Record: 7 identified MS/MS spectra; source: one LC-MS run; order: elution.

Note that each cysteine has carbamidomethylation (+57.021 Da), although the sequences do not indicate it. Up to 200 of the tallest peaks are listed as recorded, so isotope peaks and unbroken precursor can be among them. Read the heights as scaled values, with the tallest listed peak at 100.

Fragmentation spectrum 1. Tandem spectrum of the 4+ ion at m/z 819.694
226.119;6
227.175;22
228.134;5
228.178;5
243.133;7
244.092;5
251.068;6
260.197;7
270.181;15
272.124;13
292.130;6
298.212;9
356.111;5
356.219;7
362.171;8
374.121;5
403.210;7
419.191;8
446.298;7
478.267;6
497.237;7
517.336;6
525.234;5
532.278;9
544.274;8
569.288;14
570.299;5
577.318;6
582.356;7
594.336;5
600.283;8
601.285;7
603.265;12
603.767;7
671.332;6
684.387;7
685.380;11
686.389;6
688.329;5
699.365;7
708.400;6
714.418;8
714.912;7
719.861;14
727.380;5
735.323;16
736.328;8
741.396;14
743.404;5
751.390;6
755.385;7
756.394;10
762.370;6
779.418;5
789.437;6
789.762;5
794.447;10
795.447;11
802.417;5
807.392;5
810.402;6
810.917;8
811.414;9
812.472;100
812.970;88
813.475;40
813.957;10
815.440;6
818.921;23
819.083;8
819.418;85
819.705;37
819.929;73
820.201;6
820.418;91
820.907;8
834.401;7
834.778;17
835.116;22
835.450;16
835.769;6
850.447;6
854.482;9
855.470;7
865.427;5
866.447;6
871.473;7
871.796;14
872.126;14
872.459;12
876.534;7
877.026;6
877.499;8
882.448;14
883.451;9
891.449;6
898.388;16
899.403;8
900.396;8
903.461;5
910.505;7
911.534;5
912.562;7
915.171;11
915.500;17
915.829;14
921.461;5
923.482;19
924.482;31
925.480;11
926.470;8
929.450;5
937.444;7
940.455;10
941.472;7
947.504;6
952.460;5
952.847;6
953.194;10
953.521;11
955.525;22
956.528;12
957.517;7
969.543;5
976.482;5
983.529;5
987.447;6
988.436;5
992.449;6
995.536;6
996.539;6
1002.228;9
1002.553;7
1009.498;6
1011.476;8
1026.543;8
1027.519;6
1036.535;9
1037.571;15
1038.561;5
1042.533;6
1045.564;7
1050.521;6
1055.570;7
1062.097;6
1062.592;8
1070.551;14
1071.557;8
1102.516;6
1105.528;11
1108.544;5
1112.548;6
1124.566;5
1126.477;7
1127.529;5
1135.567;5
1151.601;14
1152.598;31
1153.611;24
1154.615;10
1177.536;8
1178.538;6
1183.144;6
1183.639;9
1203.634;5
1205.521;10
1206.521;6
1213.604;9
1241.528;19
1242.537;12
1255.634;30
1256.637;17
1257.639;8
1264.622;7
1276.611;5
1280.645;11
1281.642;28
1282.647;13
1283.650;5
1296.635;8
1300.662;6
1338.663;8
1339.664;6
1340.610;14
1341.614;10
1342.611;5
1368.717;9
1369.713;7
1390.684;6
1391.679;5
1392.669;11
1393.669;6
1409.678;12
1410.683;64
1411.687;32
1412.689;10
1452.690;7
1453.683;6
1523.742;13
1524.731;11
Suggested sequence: AAEFLLQHNQGENAKPVVSFIAGVTAPPGRR with an M+1 precursor [90%]
Measured neutral mass: 3274.747 Da (M+1 peak)
Assignments: {"582.356": "y5", "910.505": "y9", "714.418": "y14^2+", "812.472": "y16^2+", "876.534": "y17^2+", "1062.097": "y21^2+", "708.400": "y21^3+", "1183.144": "y23^2+", "834.778": "y24^3+", "915.171": "y26^3+", "952.847": "y27^3+", "272.124": "b3", "419.191": "b4", "532.278": "b5", "1152.598": "b10", "1338.663": "b12", "1452.690": "b13", "1523.742": "b14", "762.370": "b14^2+", "924.482": "b17^2+", "756.394": "b7-17", "1135.567": "b10-17", "866.447": "b16-17^2+", "228.134": "internal AGV", "812.970": "y16^2+ 13C", "813.475": "y16^2+ 13C2", "835.116": "y24^3+ 13C", "835.450": "y24^3+ 13C2", "915.500": "y26^3+ 13C", "915.829": "y26^3+ 13C2", "1062.592": "y21^2+ 13C", "1153.611": "b10 13C", "1154.615": "b10 13C2", "1183.639": "y23^2+ 13C", "1339.664": "b12 13C", "1453.683": "b13 13C"}

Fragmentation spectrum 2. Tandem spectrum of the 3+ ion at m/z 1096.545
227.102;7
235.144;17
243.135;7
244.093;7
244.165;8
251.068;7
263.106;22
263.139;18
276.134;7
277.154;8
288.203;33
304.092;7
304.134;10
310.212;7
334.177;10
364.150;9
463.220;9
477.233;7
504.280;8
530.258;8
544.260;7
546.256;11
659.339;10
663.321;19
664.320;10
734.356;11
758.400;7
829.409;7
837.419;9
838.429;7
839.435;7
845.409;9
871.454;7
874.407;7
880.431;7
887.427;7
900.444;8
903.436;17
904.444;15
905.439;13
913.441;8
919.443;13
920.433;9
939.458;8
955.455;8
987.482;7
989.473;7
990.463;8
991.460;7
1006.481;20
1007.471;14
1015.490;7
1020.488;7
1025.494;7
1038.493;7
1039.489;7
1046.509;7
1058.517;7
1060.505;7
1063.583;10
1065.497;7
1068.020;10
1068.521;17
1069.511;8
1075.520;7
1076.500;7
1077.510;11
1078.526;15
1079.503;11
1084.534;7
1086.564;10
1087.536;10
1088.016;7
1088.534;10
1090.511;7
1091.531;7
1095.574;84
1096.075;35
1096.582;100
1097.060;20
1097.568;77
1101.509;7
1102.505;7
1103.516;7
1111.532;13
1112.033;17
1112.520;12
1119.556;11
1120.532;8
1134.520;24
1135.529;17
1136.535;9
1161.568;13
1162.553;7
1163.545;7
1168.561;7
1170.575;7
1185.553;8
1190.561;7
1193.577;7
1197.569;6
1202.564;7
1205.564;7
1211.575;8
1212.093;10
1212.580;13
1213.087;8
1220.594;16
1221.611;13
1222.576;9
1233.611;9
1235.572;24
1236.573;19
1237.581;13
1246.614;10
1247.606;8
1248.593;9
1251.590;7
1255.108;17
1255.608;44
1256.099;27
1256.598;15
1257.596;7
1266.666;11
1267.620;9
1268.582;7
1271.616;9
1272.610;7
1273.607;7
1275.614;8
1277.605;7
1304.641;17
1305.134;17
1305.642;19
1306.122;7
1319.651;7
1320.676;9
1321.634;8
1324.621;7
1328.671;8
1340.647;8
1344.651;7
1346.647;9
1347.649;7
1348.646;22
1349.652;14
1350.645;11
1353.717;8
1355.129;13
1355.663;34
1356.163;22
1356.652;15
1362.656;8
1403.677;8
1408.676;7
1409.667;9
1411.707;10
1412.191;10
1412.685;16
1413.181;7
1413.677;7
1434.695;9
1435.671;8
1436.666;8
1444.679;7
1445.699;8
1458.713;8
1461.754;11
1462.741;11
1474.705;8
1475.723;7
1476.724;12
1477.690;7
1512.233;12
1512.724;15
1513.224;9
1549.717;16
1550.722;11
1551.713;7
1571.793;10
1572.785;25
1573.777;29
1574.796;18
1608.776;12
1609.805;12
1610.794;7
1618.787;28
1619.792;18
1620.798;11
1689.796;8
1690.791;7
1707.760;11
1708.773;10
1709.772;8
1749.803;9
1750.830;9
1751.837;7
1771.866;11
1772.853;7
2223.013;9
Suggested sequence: VYAELTVSTVSPEHYFLLTGSSSEFHDLR with an M+3 precursor [99%]
Measured neutral mass: 3286.613 Da (M+3 peak)
Assignments: {"288.203": "y2", "903.436": "y7", "990.463": "y8", "1077.510": "y9", "1134.520": "y10", "1235.572": "y11", "1348.646": "y12", "1461.754": "y13", "1771.866": "y15", "1068.020": "y18^2+", "1111.532": "y19^2+", "1211.575": "y21^2+", "1255.108": "y22^2+", "1304.641": "y23^2+", "1411.707": "y25^2+", "263.139": "b2", "334.177": "b3", "463.220": "b4", "1063.583": "b10", "1246.614": "y22-17^2+", "1346.647": "y24-17^2+", "659.339": "b6-18", "758.400": "b7-18", "235.144": "a2", "364.150": "internal YAE", "477.233": "internal YAEL", "904.444": "y7 13C", "991.460": "y8 13C", "1068.521": "y18^2+ 13C", "1112.033": "y19^2+ 13C", "1135.529": "y10 13C", "1136.535": "y10 13C2", "1236.573": "y11 13C", "1237.581": "y11 13C2", "1255.608": "y22^2+ 13C", "1305.134": "y23^2+ 13C", "1305.642": "y23^2+ 13C2", "1349.652": "y12 13C", "1350.645": "y12 13C2"}

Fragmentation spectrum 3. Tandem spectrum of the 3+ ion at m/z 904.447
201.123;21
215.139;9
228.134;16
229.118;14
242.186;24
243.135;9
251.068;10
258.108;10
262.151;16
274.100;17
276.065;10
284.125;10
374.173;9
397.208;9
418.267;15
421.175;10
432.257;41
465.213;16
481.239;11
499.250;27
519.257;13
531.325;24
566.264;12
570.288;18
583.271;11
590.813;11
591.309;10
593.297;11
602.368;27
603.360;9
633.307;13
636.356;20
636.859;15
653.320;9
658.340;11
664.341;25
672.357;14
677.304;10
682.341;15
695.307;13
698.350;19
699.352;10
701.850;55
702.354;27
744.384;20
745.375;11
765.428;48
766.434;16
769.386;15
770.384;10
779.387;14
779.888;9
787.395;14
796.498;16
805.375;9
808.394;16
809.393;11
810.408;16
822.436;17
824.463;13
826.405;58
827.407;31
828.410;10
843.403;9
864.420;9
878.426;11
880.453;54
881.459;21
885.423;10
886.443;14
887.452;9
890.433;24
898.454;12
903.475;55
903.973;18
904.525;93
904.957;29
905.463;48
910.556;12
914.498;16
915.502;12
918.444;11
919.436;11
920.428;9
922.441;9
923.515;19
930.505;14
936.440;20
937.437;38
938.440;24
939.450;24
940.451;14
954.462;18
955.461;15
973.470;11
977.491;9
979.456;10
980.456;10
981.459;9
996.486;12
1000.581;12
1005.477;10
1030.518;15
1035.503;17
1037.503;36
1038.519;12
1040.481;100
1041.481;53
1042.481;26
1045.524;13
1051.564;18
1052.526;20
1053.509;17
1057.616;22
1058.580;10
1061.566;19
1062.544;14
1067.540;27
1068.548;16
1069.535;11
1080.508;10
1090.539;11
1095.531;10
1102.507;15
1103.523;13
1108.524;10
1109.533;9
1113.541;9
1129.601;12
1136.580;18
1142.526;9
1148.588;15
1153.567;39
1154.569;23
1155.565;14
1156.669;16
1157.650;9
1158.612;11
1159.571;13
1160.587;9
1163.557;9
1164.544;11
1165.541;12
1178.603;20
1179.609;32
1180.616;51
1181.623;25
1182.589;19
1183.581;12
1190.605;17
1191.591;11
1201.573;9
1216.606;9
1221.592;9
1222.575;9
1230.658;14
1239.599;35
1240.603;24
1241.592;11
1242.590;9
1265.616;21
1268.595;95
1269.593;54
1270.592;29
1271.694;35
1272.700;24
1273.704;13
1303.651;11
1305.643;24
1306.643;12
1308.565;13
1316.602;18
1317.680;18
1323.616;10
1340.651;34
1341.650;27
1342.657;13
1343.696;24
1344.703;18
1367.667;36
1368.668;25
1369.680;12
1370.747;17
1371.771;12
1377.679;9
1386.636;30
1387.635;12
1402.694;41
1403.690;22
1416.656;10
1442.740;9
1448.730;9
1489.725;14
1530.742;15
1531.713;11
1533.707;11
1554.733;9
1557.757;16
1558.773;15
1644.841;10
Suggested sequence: IKPEGIGEVQEYVDICDYAVGLSR with an M+1 precursor [99%]
Measured neutral mass: 2710.319 Da (M+1 peak)
Assignments: {"262.151": "y2", "432.257": "y4", "531.325": "y5", "602.368": "y6", "765.428": "y7", "880.453": "y8", "1040.481": "y9", "1153.567": "y10", "1268.595": "y11", "1367.667": "y12", "1530.742": "y13", "242.186": "b2", "824.463": "b8", "923.515": "b9", "1051.564": "b10", "1180.616": "b11", "590.813": "b11^2+", "1343.696": "b12", "672.357": "b12^2+", "1442.740": "b13", "1557.757": "b14", "779.387": "b14^2+", "973.470": "b17^2+", "885.423": "y15-18^2+", "1113.541": "y20-17^2+", "1159.571": "b21-18^2+", "1216.606": "b22-17^2+", "898.454": "precursor-17^3+", "228.134": "internal GIG", "284.125": "internal PEG", "397.208": "internal PEGI", "421.175": "internal QEY", "583.271": "internal PEGIGE", "766.434": "y7 13C", "779.888": "b14^2+ 13C", "881.459": "y8 13C", "1041.481": "y9 13C", "1042.481": "y9 13C2", "1154.569": "y10 13C", "1155.565": "y10 13C2", "1181.623": "b11 13C", "1269.593": "y11 13C", "1270.592": "y11 13C2", "1344.703": "b12 13C", "1368.668": "y12 13C", "1369.680": "y12 13C2", "1558.773": "b14 13C"}

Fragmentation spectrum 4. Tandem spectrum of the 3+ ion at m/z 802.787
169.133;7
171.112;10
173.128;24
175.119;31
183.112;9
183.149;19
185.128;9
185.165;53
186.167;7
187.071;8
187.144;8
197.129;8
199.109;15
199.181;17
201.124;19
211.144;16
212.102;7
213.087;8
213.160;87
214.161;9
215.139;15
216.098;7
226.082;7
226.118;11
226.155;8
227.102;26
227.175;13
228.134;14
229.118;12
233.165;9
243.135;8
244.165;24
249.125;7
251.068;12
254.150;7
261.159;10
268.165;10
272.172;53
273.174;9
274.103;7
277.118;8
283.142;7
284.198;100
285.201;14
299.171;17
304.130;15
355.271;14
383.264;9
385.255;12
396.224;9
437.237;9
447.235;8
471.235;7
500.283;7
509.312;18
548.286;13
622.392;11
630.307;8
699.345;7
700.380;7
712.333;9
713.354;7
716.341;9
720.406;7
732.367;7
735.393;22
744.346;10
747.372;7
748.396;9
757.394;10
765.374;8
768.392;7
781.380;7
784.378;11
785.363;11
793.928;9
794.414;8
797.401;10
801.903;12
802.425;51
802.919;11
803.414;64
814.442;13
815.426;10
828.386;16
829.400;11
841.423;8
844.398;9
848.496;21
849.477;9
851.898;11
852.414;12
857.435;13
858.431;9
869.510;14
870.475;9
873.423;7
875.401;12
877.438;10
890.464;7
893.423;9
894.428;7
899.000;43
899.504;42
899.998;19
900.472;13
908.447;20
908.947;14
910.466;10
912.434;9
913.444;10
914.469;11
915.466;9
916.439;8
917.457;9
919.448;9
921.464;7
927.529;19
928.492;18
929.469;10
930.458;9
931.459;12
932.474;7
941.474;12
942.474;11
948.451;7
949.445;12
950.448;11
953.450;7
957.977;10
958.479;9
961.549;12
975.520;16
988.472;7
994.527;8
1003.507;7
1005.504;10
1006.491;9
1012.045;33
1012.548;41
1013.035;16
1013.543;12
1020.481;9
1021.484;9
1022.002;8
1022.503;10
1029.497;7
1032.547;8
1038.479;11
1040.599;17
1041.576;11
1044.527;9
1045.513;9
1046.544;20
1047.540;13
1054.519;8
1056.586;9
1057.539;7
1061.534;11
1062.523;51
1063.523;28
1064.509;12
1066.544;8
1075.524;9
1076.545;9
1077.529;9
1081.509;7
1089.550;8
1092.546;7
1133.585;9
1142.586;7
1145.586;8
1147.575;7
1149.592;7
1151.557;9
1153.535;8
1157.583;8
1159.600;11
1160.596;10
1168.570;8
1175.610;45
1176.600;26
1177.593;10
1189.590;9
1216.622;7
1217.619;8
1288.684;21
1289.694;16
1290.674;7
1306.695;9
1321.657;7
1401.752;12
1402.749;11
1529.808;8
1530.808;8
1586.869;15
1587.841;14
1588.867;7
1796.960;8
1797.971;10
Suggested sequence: VIAVPEPLGGALIIGQESITYHK with an M+1 precursor [99%]
Measured neutral mass: 2405.339 Da (M+1 peak)
Assignments: {"447.235": "y3", "548.286": "y4", "748.396": "y6", "877.438": "y7", "1005.504": "y8", "1062.523": "y9", "1175.610": "y10", "1288.684": "y11", "1401.752": "y12", "1529.808": "y14", "1586.869": "y15", "793.928": "y15^2+", "1796.960": "y17", "899.000": "y17^2+", "1012.045": "y19^2+", "213.160": "b2", "284.198": "b3", "383.264": "b4", "988.472": "y8-17", "1044.527": "y9-18", "1045.513": "y9-17", "1157.583": "y10-18", "185.165": "a2", "355.271": "a4", "228.134": "internal LGG", "268.165": "internal AVP", "299.171": "internal IGQ", "396.224": "internal PLGGA", "437.237": "internal PEPL", "186.167": "a2 13C", "214.161": "b2 13C", "285.201": "b3 13C", "899.504": "y17^2+ 13C", "899.998": "y17^2+ 13C2", "1012.548": "y19^2+ 13C", "1063.523": "y9 13C", "1289.694": "y11 13C", "1402.749": "y12 13C", "1530.808": "y14 13C", "1797.971": "y17 13C"}

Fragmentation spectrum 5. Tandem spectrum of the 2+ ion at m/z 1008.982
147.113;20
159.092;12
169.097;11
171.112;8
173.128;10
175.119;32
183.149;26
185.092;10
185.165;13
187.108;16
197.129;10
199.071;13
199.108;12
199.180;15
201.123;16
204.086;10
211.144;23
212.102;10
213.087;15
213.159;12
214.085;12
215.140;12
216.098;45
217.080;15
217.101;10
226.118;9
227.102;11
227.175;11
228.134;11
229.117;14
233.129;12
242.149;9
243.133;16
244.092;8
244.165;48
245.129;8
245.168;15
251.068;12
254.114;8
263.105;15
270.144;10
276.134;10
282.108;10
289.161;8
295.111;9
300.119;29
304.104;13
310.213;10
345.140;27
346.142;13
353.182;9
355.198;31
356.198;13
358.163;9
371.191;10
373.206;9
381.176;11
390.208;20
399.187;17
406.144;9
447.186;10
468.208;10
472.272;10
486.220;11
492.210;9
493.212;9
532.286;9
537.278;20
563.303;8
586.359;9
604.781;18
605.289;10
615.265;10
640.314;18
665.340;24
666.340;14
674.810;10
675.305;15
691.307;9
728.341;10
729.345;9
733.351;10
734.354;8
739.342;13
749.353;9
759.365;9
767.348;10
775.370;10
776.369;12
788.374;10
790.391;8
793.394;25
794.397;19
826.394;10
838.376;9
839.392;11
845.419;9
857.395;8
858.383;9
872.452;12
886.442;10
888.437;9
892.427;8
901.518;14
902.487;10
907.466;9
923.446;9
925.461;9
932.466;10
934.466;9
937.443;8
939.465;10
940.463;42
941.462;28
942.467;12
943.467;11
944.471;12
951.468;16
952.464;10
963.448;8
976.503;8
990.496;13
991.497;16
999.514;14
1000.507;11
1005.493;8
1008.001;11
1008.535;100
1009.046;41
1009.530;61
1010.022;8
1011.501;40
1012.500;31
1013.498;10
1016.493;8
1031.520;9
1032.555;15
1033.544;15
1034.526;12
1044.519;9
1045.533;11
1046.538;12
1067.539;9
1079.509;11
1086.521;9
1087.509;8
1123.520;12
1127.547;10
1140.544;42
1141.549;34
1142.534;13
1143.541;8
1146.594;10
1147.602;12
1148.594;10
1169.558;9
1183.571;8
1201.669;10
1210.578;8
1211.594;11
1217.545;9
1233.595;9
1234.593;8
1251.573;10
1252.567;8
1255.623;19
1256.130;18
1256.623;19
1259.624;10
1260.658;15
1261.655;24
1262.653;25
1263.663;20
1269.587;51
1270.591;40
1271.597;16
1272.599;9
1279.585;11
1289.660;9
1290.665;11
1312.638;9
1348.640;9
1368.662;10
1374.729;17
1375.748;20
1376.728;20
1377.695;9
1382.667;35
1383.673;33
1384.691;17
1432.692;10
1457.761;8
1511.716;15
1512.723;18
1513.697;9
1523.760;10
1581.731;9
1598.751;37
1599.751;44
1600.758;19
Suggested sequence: ETSVSELEEAFQQFTNR with an M+2 precursor [99%]
Measured neutral mass: 2015.949 Da (M+2 peak)
Assignments: {"175.119": "y1", "289.161": "y2", "390.208": "y3", "537.278": "y4", "665.340": "y5", "793.394": "y6", "940.463": "y7", "1011.501": "y8", "1140.544": "y9", "1269.587": "y10", "1382.667": "y11", "1511.716": "y12", "1598.751": "y13", "776.369": "y6-17", "923.446": "y7-17", "1123.520": "y9-17", "1251.573": "y10-18", "1581.731": "y13-17", "213.087": "b2-18", "300.119": "b3-18", "399.187": "b4-18", "486.220": "b5-18", "615.265": "b6-18", "728.341": "b7-18", "857.395": "b8-18", "666.340": "y5 13C", "729.345": "b7-18 13C", "794.397": "y6 13C", "941.462": "y7 13C", "942.467": "y7 13C2", "943.467": "y7 13C3", "1012.500": "y8 13C", "1013.498": "y8 13C2", "1141.549": "y9 13C", "1252.567": "y10-18 13C", "1270.591": "y10 13C", "1271.597": "y10 13C2", "1272.599": "y10 13C3", "1383.673": "y11 13C", "1512.723": "y12 13C", "1599.751": "y13 13C", "1600.758": "y13 13C2"}

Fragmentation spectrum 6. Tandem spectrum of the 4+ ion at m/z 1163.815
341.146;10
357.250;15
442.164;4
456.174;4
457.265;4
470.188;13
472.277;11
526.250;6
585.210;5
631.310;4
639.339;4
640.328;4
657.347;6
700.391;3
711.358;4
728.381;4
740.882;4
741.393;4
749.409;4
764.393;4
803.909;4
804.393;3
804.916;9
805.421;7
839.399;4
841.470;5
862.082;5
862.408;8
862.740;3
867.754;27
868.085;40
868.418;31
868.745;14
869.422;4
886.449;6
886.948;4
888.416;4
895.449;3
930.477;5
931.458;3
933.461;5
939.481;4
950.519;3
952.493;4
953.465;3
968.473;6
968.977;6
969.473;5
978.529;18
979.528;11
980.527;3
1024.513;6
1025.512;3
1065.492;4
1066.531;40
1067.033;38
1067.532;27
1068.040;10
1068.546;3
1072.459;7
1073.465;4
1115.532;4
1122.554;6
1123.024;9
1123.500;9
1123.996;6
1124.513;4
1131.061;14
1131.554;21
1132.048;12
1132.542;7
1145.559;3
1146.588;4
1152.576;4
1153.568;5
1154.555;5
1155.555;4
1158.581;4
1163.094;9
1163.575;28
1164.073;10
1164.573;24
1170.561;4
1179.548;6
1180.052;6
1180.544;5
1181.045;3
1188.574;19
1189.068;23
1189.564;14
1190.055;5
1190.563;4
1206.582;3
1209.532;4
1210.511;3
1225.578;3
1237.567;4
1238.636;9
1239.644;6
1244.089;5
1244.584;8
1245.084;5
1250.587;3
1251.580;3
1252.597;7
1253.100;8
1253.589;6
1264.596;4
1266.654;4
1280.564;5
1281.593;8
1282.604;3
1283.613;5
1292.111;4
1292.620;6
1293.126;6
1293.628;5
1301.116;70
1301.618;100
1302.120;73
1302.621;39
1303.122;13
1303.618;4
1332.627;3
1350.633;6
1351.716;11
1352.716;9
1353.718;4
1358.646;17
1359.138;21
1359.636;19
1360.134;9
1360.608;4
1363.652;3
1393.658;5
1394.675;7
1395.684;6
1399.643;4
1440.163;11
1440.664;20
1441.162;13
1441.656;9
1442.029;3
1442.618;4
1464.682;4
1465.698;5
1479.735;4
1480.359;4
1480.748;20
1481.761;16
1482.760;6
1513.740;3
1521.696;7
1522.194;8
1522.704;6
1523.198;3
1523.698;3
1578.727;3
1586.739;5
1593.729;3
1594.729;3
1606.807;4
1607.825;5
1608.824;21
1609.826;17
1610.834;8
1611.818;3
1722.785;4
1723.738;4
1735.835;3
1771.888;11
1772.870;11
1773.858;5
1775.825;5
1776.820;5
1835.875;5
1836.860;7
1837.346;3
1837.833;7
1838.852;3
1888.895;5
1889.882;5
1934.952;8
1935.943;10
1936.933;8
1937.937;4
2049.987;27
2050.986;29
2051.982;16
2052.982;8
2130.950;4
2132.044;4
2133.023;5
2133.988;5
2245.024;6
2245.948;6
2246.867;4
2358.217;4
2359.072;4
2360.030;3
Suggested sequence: ITIEEALAHPYLEQYYDPQDEPVAEEPFRFETELDDLPK with an M+2 precursor [98%]
Measured neutral mass: 4651.231 Da (M+2 peak)
Assignments: {"357.250": "y3", "472.277": "y4", "700.391": "y6", "930.477": "y8", "1206.582": "y10", "1606.807": "y13", "803.909": "y13^2+", "1735.835": "y14", "968.473": "y16^2+", "2132.044": "y18", "1066.531": "y18^2+", "711.358": "y18^3+", "1131.061": "y19^2+", "1188.574": "y20^2+", "1252.597": "y21^2+", "1301.116": "y22^2+", "867.754": "y22^3+", "1358.646": "y23^2+", "1440.163": "y24^2+", "1521.696": "y25^2+", "1836.860": "y30^2+", "457.265": "b4", "657.347": "b6", "841.470": "b8", "978.529": "b9", "1238.636": "b11", "1351.716": "b12", "1480.748": "b13", "740.882": "b13^2+", "1608.824": "b14", "804.916": "b14^2+", "1771.888": "b15", "886.449": "b15^2+", "1934.952": "b16", "2049.987": "b17", "1393.658": "b24^2+", "1122.554": "y19-17^2+", "2359.072": "y20-17", "1179.548": "y20-18^2+", "1244.089": "y21-17^2+", "1292.111": "y22-18^2+", "639.339": "b6-18", "1065.492": "b18-17^2+", "1251.580": "b21-17^2+", "341.146": "internal DPQ", "442.164": "internal YYD", "456.174": "internal DPQD", "470.188": "internal PQDE", "526.250": "internal PVAEE", "631.310": "internal PYLEQ", "805.421": "b14^2+ 13C", "868.085": "y22^3+ 13C", "868.418": "y22^3+ 13C2", "886.948": "b15^2+ 13C", "968.977": "y16^2+ 13C", "969.473": "y16^2+ 13C2", "979.528": "b9 13C", "980.527": "b9 13C2", "1067.033": "y18^2+ 13C", "1067.532": "y18^2+ 13C2", "1068.040": "y18^2+ 13C3", "1131.554": "y19^2+ 13C", "1132.048": "y19^2+ 13C2", "1132.542": "y19^2+ 13C3", "1180.052": "y20-18^2+ 13C", "1180.544": "y20-18^2+ 13C2", "1181.045": "y20-18^2+ 13C3", "1189.068": "y20^2+ 13C", "1189.564": "y20^2+ 13C2", "1190.055": "y20^2+ 13C3", "1239.644": "b11 13C", "1244.584": "y21-17^2+ 13C", "1245.084": "y21-17^2+ 13C2", "1253.100": "y21^2+ 13C", "1292.620": "y22-18^2+ 13C", "1293.126": "y22-18^2+ 13C2", "1293.628": "y22-18^2+ 13C3", "1301.618": "y22^2+ 13C", "1302.120": "y22^2+ 13C2", "1302.621": "y22^2+ 13C3", "1352.716": "b12 13C", "1353.718": "b12 13C2", "1359.138": "y23^2+ 13C", "1359.636": "y23^2+ 13C2", "1360.134": "y23^2+ 13C3", "1440.664": "y24^2+ 13C", "1441.162": "y24^2+ 13C2", "1441.656": "y24^2+ 13C3", "1481.761": "b13 13C", "1482.760": "b13 13C2", "1522.194": "y25^2+ 13C", "1522.704": "y25^2+ 13C2", "1523.198": "y25^2+ 13C3", "1609.826": "b14 13C", "1610.834": "b14 13C2", "1837.346": "y30^2+ 13C", "1837.833": "y30^2+ 13C2", "1935.943": "b16 13C", "1936.933": "b16 13C2", "1937.937": "b16 13C3", "2050.986": "b17 13C", "2051.982": "b17 13C2", "2052.982": "b17 13C3"}

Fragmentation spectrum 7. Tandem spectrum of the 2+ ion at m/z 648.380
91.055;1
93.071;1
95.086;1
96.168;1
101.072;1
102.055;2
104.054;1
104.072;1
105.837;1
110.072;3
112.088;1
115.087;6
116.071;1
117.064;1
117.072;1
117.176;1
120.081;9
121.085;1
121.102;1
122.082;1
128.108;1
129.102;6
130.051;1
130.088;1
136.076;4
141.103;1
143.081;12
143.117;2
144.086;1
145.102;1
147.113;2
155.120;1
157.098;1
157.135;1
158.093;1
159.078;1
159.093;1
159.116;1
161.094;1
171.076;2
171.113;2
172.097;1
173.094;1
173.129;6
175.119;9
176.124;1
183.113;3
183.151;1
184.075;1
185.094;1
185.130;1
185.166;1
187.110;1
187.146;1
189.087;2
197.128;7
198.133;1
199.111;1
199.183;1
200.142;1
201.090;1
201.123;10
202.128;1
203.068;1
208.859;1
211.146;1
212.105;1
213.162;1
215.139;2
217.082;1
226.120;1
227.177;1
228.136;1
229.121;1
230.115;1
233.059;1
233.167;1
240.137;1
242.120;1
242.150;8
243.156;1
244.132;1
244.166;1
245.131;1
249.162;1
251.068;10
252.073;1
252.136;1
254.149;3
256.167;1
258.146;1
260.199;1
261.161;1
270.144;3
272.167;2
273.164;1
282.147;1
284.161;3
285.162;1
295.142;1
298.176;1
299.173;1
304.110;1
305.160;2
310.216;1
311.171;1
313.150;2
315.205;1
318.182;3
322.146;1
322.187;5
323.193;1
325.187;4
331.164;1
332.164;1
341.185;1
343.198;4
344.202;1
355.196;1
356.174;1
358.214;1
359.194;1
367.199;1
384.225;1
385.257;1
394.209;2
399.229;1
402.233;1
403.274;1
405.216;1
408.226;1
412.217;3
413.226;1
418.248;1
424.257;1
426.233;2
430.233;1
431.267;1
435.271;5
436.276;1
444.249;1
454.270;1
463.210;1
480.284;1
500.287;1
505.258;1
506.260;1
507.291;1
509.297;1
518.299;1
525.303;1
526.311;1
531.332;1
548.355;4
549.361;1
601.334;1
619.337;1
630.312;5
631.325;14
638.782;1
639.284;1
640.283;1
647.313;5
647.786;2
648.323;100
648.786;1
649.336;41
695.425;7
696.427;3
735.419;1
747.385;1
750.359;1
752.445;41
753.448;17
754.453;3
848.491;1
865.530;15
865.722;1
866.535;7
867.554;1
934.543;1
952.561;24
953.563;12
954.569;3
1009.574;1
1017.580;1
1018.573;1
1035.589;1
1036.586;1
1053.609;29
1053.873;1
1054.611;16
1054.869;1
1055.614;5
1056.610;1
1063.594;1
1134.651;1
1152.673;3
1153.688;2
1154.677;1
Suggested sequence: AAVTSLGFLLFR with an M+1 precursor [99%]
Measured neutral mass: 1294.745 Da (M+1 peak)
Assignments: {"175.119": "y1", "322.187": "y2", "435.271": "y3", "548.355": "y4", "695.425": "y5", "752.445": "y6", "865.530": "y7", "952.561": "y8", "1053.609": "y9", "1152.673": "y10", "143.081": "b2", "242.150": "b3", "343.198": "b4", "430.233": "b5", "158.093": "y1-17", "305.160": "y2-17", "418.248": "y3-17", "531.332": "y4-17", "735.419": "y6-17", "934.543": "y8-18", "1035.589": "y9-18", "518.299": "y9-18^2+", "325.187": "b4-18", "412.217": "b5-18", "525.303": "b6-18", "115.087": "a2", "315.205": "a4", "402.233": "a5", "143.117": "internal AV-28", "171.076": "internal TS-18", "171.113": "internal AV", "173.129": "internal VT-28", "183.113": "internal VT-18", "189.087": "internal TS", "201.123": "internal VT", "227.177": "internal LL", "233.167": "internal FL-28", "240.137": "internal SLG-18", "258.146": "internal SLG", "261.161": "internal FL", "318.182": "internal LGF", "359.194": "internal AVTS", "405.216": "internal SLGF", "431.267": "internal LGFL", "112.088": "R-17 immonium", "120.081": "F immonium", "121.085": "F immonium 13C", "144.086": "b2 13C", "176.124": "y1 13C", "202.128": "internal VT 13C", "323.193": "y2 13C", "344.202": "b4 13C", "436.276": "y3 13C", "526.311": "b6-18 13C", "549.361": "y4 13C", "696.427": "y5 13C", "753.448": "y6 13C", "754.453": "y6 13C2", "866.535": "y7 13C", "953.563": "y8 13C", "954.569": "y8 13C2", "1036.586": "y9-18 13C", "1054.611": "y9 13C", "1055.614": "y9 13C2", "1056.610": "y9 13C3"}

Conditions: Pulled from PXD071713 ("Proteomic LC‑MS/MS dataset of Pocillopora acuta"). The sample analysed here came from Pocillopora acuta. Sample details: material: whole larvae (pool of 10); time: stage 4 settler. Digest: trypsin. MS/MS on Q Exactive HF, fragmentation by HCD.